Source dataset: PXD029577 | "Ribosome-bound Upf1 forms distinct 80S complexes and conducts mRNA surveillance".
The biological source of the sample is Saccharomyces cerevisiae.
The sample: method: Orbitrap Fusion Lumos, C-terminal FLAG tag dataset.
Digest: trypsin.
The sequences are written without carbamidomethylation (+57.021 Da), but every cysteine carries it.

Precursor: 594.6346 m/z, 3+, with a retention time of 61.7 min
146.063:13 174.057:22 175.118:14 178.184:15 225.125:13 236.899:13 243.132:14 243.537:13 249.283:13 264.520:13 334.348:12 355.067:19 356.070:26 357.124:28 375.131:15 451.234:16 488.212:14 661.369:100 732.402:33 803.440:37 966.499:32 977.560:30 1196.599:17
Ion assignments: y1 +R 175.118, y3 +FE 451.234, y5 +PL 661.369, y6 +A 732.402, y7 +A 803.440, y8 +Y 966.499, b1 +[Acetyl]-M 174.057, b3 +NS 375.131, b4 +L 488.212, b3-H2O 357.124, a1 146.063
Peptide matches: {"[Acetyl]-MNSLVTQYAAPLFER": "confident, 99%"}
Theoretical neutral mass: 1780.8818 Da
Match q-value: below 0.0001
Protein match: Fatty acid elongase 2 (ELO2, P25358)
Protein positions: 1-15
Species: Saccharomyces cerevisiae
Neutral mass: 1780.882 Da
Residues whose order the peaks leave open: N2-S3, V5-Q7, P11-L12, F13-E14